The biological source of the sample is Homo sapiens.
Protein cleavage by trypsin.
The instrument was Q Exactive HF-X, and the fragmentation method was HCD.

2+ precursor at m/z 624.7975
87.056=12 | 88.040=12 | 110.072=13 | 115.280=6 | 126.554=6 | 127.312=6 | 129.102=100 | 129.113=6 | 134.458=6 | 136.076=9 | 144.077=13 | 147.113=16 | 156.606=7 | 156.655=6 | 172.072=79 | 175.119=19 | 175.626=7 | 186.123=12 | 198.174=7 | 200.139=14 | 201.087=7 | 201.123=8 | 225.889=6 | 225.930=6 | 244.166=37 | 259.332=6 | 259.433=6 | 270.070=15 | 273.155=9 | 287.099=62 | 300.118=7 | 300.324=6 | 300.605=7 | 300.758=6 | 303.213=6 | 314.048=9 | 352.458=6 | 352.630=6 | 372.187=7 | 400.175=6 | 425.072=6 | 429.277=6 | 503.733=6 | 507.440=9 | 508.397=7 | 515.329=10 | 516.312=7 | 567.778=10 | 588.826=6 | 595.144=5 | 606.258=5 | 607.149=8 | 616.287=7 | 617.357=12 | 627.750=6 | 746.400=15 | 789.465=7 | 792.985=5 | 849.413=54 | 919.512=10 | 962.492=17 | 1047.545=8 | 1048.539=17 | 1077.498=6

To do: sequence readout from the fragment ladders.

Precursor m/z = 624.7975, charge = 2+, neutral mass = 1247.580 Da.

y ladder (C-terminus first), start = water + proton (19.018):
y1 147.113: +128.095 = K
y2 244.166: +97.053 = P
y4 429.277: +185.111 = tentatively G + K, order unknown
y5 516.312: +87.035 = S
y6 617.357: +101.045 = T
y7 746.400: +129.043 = E
y8 849.413: +103.013 = C
y9 962.492: +113.079 = L/I
Step from the last y ion to MH+: 286.10 = unidentified residues

b ladder from the N-terminus, baseline proton = 1.007:
b2 172.072: +171.065 = tentatively G + N, order unknown
b3 287.099: +115.027 = D
b4 400.175: +113.076 = L/I

From these steps alone: (171.065 Da)DLCETS(185.111 Da)PK. I and L are not distinguished.

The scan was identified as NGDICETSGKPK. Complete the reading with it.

The gap of 171.065 is NG, calculated 171.064.
The gap of 185.111 is GK, calculated 185.116.
Calculated mass 1247.582 Da; observed 1247.580 Da.

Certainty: 0.99
Assigned peaks:
| m/z | ion |
|---|---|
| 129.102 | y1-H2O+ |
| 172.072 | b2+ |
| 287.099 | b3+ |
| 849.413 | y8+ |
| 244.166 | y2+ |
| 962.492 | y9+ |
| 147.113 | y1+ |
| 270.070 | b3-NH3+ |
| 746.400 | y7+ |
| 144.077 | a2+ |
| 87.056 | a1+ |
| 617.357 | y6+ |
| 88.040 | imm. D |
| 186.123 | int. GK |
| 567.778 | y11++ |
| 273.155 | int. SGK |
| 616.287 | p-NH3++ |
| 516.312 | y5+ |
| 372.187 | a4+ |
| 400.175 | b4+ |
| 429.277 | y4+ |